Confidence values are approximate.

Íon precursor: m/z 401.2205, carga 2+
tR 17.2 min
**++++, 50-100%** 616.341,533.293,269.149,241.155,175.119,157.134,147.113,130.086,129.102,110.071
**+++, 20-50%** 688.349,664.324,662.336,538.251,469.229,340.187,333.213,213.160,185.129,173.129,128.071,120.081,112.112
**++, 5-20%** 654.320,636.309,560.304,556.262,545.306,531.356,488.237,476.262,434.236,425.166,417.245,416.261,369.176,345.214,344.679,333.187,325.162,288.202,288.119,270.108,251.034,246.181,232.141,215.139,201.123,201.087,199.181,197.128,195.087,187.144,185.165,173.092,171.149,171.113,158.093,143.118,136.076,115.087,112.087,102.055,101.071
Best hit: (+26.02)-IEAESVK (probable, 85%)
Modifications: an acetaldehyde adduct on the N-terminus
Calculated monoisotopic mass: 800.4280 Da
Share of listed intensity explained: 46%
Bonds covered: 6 of 6
Observed mass: 800.426 Da
Residues the ladder does not order: none
Peak annotations:
  147.113 y1 +K
  246.181 y2 +V
  333.213 y3 +S
  533.293 y5 +AE
  662.336 y6 +E
  269.149 b2 +(+26.02)-IE
  340.187 b3 +A
  469.229 b4 +E
  556.262 b5 +S
  129.102 y1-H2O
  130.086 y1-NH3
  538.251 b5-H2O
  112.112 a1
  241.155 a2
  270.108 internal AES-H2O
  288.119 internal AES
  102.055 E immonium

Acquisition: The protein sample was treated with trypsin for digestion. Fragmentation was carried out by HCD, with Orbitrap Exploris 480 as the instrument.